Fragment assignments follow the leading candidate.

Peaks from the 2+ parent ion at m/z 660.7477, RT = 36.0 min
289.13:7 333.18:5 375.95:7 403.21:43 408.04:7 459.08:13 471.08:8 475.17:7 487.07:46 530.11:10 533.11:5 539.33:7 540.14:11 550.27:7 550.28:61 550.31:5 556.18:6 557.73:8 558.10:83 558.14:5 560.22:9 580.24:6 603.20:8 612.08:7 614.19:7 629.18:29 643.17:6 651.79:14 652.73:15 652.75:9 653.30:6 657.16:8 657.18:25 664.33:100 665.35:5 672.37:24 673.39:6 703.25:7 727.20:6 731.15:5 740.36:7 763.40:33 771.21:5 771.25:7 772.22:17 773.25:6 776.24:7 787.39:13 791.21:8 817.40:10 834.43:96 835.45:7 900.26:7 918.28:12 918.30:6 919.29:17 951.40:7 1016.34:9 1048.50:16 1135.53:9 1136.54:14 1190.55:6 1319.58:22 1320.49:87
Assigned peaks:
m/z 403.21: y3 +PMR
m/z 550.28: y4 +F
m/z 664.33: y5 +N
m/z 763.40: y6 +V
m/z 834.43: y7 +A
m/z 487.07: b2 +Y[Phospho]Y[Phospho]
m/z 558.10: b3 +A
m/z 657.18: b4 +V
m/z 771.21: b5 +N
m/z 918.28: b6 +F
m/z 289.13: y2-NH3
m/z 817.40: y7-NH3
m/z 900.26: b6-H2O
m/z 530.11: a3
m/z 629.18: a4
m/z 1320.49: precursor
Candidates:
1) Y[Phospho]Y[Phospho]AVNFPMR	99%
Modifications: phosphorylation on Y1 and phosphorylation on Y2
Chemical formula: C55H79N13O19P2S
Calculated mass: 1319.4811 Da
Bond coverage: 5 of 8
Source protein: Histone deacetylase 2 (HDAC2, Q92769)
Residues: 222-230
Taxon: Homo sapiens
Order not shown by the fragments: P7-R9

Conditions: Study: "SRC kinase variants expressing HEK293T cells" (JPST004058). Sample species: Homo sapiens. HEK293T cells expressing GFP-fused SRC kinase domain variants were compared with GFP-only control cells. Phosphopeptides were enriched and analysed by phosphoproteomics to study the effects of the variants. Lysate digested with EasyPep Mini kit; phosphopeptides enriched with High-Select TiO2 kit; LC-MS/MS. Recorded for this sample: strain: HEK293T; material: cell lysate; extract: TiO2 phosphopeptide enrichment. Protein digestion was performed with trypsin.